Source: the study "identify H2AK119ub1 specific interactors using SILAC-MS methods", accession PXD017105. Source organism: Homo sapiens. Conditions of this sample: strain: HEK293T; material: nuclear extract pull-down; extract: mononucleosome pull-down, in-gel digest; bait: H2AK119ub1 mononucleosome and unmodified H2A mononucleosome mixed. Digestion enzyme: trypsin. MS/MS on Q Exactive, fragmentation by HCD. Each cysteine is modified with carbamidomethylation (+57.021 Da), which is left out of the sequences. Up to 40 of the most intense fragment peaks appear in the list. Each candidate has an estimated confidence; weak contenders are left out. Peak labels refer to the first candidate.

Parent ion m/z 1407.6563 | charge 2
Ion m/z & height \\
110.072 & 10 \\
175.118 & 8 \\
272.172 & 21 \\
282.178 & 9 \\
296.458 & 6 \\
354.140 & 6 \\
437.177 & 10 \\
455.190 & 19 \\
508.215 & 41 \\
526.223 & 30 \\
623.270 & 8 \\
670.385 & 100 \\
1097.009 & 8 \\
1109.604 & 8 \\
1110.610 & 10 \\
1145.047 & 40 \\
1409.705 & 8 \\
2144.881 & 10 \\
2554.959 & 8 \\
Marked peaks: {"y1+": 175.12, "y6+": 670.39, "y21++": 1145.05, "b3+": 354.14, "b4+": 455.19, "b5+": 526.22, "b6+": 623.27, "b4-H2O+": 437.18, "b5-H2O+": 508.22, "Imm-H": 110.07}
Plausible peptides:
* SEHTAPPPEEPTDKSPEAEDPLGVER (60%)
* other (40%)